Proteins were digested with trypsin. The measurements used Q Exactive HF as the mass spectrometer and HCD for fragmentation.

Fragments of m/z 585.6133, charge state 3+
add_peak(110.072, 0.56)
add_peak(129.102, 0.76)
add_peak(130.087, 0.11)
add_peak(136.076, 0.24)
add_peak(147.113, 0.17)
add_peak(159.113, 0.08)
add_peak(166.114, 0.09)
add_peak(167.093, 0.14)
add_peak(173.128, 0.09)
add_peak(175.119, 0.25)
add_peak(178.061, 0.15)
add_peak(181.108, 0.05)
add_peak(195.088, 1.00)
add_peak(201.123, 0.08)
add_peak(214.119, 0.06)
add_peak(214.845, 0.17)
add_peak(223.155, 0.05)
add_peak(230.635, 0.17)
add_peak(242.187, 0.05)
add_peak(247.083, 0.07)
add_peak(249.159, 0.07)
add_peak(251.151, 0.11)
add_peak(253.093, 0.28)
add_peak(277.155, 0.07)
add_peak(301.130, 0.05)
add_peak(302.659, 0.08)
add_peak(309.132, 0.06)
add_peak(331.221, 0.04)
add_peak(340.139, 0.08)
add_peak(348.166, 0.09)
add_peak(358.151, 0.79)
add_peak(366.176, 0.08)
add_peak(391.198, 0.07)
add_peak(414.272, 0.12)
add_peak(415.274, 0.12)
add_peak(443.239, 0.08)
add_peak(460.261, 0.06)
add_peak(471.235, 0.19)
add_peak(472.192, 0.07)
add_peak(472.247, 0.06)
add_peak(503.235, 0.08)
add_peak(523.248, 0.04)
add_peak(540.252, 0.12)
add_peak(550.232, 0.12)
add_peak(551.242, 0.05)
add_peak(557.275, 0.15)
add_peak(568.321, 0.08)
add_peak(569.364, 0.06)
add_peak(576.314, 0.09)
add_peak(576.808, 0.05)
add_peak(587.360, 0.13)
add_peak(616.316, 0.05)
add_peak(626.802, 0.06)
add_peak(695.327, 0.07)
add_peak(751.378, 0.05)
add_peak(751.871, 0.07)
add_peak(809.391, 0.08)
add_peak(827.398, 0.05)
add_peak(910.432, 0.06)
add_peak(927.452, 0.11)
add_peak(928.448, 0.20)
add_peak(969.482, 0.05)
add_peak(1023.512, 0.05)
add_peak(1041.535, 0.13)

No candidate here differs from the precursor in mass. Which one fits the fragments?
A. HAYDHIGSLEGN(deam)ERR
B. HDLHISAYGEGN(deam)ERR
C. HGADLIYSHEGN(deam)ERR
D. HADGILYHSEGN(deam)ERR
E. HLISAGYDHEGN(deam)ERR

HDLHISAYGEGN(deam)ERR, listed as B. Matched b and y fragment ions: 6 for A, 13 for B, 7 for C, 6 for D and 7 for E.

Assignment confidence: 0.98
Peak annotations: 110.07 = Imm-H, 136.08 = Imm-Y, 166.11 = y2^2, 175.12 = y1, 230.64 = y3^2, 253.09 = b2, 331.22 = y2, 348.17 = b3-H2O, 366.18 = b3, 443.24 = y3-NH3, 460.26 = y3, 503.24 = b4, 557.28 = y4-H2O, 616.32 = b5, 626.80 = y11^2, 695.33 = y12^2, 751.87 = y13^2, 809.39 = y14^2